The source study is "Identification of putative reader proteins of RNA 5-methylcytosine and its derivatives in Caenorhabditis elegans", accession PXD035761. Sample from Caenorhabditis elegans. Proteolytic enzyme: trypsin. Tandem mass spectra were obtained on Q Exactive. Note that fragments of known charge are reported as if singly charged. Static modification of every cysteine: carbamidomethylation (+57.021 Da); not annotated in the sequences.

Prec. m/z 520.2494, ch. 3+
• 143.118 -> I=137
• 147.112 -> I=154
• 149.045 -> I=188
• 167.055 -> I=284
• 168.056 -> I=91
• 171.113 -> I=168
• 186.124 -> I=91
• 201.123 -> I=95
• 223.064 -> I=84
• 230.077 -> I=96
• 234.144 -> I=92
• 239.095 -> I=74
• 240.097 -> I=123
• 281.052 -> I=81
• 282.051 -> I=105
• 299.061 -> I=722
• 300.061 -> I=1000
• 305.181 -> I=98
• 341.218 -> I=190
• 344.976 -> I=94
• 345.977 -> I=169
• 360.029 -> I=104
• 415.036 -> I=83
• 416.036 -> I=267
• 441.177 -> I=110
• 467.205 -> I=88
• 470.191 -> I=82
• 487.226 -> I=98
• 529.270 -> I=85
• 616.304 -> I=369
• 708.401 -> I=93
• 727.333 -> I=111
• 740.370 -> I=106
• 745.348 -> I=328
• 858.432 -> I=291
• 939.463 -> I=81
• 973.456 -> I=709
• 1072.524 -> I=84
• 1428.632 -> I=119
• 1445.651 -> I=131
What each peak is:
| m/z | ion |
|---|---|
| 147.112 | y1 |
| 234.144 | y2 |
| 305.181 | y3 |
| 529.270 | y5 |
| 616.304 | y6 |
| 745.348 | y7 |
| 858.432 | y8 |
| 973.456 | y9 |
| 1072.524 | y10 |
| 1445.651 | y14 |
| 171.113 | b2 |
| 727.333 | y7-H2O |
| 1428.632 | y14-NH3 |
| 470.191 | b5-NH3 |
| 143.118 | a2 |
| 230.077 | int. DN |
Candidate: LGSDNVDLESSHASK, almost certain, 99%
Mass error: -0.5 ppm | Explained intensity: 41% | Backbone bonds with an ion: 11 of 14 | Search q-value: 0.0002 | Measured neutral mass: 1557.726 Da | Stretches of unproven order: S3-N5, S11-H12